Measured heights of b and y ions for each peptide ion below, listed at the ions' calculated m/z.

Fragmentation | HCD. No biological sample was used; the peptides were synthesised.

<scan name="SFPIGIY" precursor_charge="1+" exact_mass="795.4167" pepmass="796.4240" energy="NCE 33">
<MZ>182.08 235.11 295.17 332.16 352.19 445.24 465.27 502.27 562.32 615.35</MZ>
<intensity>18.0 37.0 6.0 53.0 10.0 5.0 6.0 25.0 100.0 6.0</intensity>
<label>"y1" "b2" "y2" "b3" "y3" "b4" "y4" "b5" "y5" "b6"</label>
</scan>

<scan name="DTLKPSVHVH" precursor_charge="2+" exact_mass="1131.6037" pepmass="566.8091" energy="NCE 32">
<MZ>156.08 217.08 255.15 330.17 338.18 392.20 402.23 439.74 458.26 458.77 489.27 491.27 509.30 578.30 675.36 741.41 803.45 878.47 916.54 977.54</MZ>
<intensity>100.0 16.0 18.0 1.0 3.0 10.0 11.0 15.0 2.0 1.0 2.0 3.0 5.0 3.0 78.0 8.0 13.0 11.0 3.0 18.0</intensity>
<label>"y1" "b2" "y2" "b3" "y6++" "y3" "y7++" "b8++" "b4" "y8++" "b9++" "y4" "y9++" "y5" "y6" "b7" "y7" "b8" "y8" "b9"</label>
</scan>

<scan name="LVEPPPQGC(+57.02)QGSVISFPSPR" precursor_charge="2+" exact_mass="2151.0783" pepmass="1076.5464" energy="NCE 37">
<MZ>175.12 213.16 272.17 359.20 456.26 536.31 603.32 690.36 803.44 808.90 857.42 902.51 905.95 989.54 1046.56 1174.62 1334.65 1391.67 1519.73 1616.78 1713.84 1810.89</MZ>
<intensity>4.0 10.0 5.0 2.0 24.0 1.0 9.0 18.0 10.0 26.0 100.0 5.0 25.0 5.0 16.0 9.0 6.0 23.0 6.0 25.0 11.0 4.0</intensity>
<label>"y1" "b2" "y2" "y3" "y4" "b5" "y5" "y6" "y7" "y15++" "y16++" "y8" "y17++" "y9" "y10" "y11" "y12" "y13" "y14" "y15" "y16" "y17"</label>
</scan>

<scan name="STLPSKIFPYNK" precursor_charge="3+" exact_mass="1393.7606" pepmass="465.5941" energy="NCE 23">
<MZ>147.11 189.09 261.14 261.16 302.17 334.67 455.26 498.78 521.27 547.31 603.85 654.37 668.34 727.43 781.42 909.52 996.55</MZ>
<intensity>1.0 13.0 2.0 1.0 1.0 1.0 2.0 3.0 19.0 100.0 47.0 3.0 7.0 6.0 3.0 1.0 2.0</intensity>
<label>"y1" "b2" "y4++" "y2" "b3" "y5++" "y7++" "y8++" "y4" "y9++" "y10++" "y11++" "y5" "b7" "y6" "y7" "y8"</label>
</scan>

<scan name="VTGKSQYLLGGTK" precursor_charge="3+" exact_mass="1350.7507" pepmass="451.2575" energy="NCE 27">
<MZ>147.11 201.12 238.15 248.16 305.18 362.20 382.70 475.29 547.81 576.32 588.37 601.33 626.85 751.43 764.39 877.48 879.49 966.53</MZ>
<intensity>4.0 11.0 2.0 3.0 4.0 25.0 2.0 27.0 12.0 52.0 12.0 5.0 100.0 8.0 7.0 2.0 5.0 18.0</intensity>
<label>"y1" "b2" "y5++" "y2" "y3" "y4" "b7++" "y5" "y10++" "y11++" "y6" "b6" "y12++" "y7" "b7" "b8" "y8" "y9"</label>
</scan>